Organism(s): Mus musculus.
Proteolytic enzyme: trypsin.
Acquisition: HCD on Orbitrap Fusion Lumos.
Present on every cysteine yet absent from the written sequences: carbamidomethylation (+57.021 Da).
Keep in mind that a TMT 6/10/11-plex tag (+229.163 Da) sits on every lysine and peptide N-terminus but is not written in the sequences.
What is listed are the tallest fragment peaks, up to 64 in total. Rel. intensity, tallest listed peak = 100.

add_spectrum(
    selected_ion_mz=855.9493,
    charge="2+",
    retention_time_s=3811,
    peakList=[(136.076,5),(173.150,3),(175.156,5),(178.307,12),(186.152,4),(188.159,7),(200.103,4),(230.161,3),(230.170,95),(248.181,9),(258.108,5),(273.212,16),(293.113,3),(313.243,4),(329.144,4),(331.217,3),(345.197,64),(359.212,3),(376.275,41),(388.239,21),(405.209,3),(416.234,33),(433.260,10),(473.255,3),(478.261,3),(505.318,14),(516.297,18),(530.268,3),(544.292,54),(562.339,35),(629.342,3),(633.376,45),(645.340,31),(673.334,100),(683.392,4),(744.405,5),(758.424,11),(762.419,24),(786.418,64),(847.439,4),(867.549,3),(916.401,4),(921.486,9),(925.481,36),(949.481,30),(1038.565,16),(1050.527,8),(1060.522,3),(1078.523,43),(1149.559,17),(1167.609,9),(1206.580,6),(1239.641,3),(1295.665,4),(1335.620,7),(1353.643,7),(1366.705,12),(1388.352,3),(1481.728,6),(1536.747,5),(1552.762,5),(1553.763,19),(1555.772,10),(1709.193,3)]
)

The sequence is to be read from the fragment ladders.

Charge 2+ and m/z 855.9493 put the neutral mass of the precursor at 1709.884 Da.

y series, read from the C-terminus, starting from water plus a proton (19.018):
y1 376.275: +357.257 = K(+229.16)
y2 505.318: +129.043 = E
y3 562.339: +57.021 = G
y4 633.376: +71.037 = A
y5 762.419: +129.043 = E
y6 925.481: +163.062 = Y
y7 1038.565: +113.084 = L/I
y8 1167.609: +129.044 = E
y9 1295.665: +128.056 = Q
y10 1366.705: +71.040 = A
MH+ minus the last y ion: 344.19 = D with the terminal +229.16

The b ladder begins at 1.007 (a proton) and is read from the N-terminus:
b1 345.197: +344.190 = D with the terminal +229.16
b2 416.234: +71.037 = A
b3 544.292: +128.058 = Q
b4 673.334: +129.042 = E
b5 786.418: +113.084 = L/I
b6 949.481: +163.063 = Y
b7 1078.523: +129.042 = E
b8 1149.559: +71.036 = A
b9 1206.580: +57.021 = G
b10 1335.620: +129.040 = E
Final b -> MH+ less water: 357.26 = K(+229.16)

Matched peptide: DAQELYEAGEK. Calculated mass: 1709.888 Da. These steps cannot tell L from I.

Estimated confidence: very high, 99%
Fragment ions: y1 (376.275); y2 (505.318); y3 (562.339); y4 (633.376); y5 (762.419); y6 (925.481); y7 (1038.565); y8 (1167.609); y9 (1295.665); y10 (1366.705); b1 (345.197); b2 (416.234); b3 (544.292); b4 (673.334); b5 (786.418); b6 (949.481); b7 (1078.523); b8 (1149.559); b9 (1206.580); b10 (1335.620); y5-H2O (744.405); b7-H2O (1060.522); a2 (388.239); a3 (516.297); a4 (645.340); a5 (758.424); a6 (921.486); a7 (1050.527); p-NH3 2+ (847.439); internal-AQ (200.103); internal-QE (258.108); internal-YE (293.113); internal-AQE (329.144); imm. Y (136.076); cleaved tag (230.170)